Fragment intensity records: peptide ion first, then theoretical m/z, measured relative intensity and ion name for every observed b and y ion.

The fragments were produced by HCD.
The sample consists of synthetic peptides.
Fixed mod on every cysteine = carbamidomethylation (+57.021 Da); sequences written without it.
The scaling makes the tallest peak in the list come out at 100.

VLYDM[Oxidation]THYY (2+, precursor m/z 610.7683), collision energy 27
182.081,17.8 y1
213.160,28.2 b2
292.129,6.4 y4^2+
345.145,4.0 y2
482.203,5.2 y3
504.692,15.8 y7^2+
561.234,9.8 y8^2+
583.251,6.9 y4
730.286,8.5 y5
845.313,26.6 y6
876.392,3.7 b7
1008.377,100.0 y7
1121.461,12.7 y8

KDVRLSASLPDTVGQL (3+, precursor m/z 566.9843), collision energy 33
132.102,96.5 y1
244.129,19.8 b2
260.160,20.9 y2
317.182,20.9 y3
343.198,2.6 b3
385.730,2.6 b7^2+
416.250,3.4 y4
429.246,19.4 b8^2+
485.788,73.4 b9^2+
499.299,4.2 b4
534.314,12.7 b10^2+
591.828,81.2 b11^2+
612.383,4.6 b5
642.351,100.0 b12^2+
678.878,4.0 y13^2+
691.886,14.9 b13^2+
720.396,8.0 b14^2+
770.452,6.6 b7
784.426,25.0 b15^2+
857.484,18.5 b8
970.568,79.6 b9
1182.648,6.9 b11

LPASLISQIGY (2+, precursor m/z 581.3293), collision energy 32
182.081,100.0 y1
211.144,5.7 b2
239.103,90.0 y2
352.187,15.7 y3
369.213,28.7 b4
482.297,62.7 b5
595.381,32.3 b6
682.413,10.5 b7
793.445,12.1 y7
810.472,57.1 b8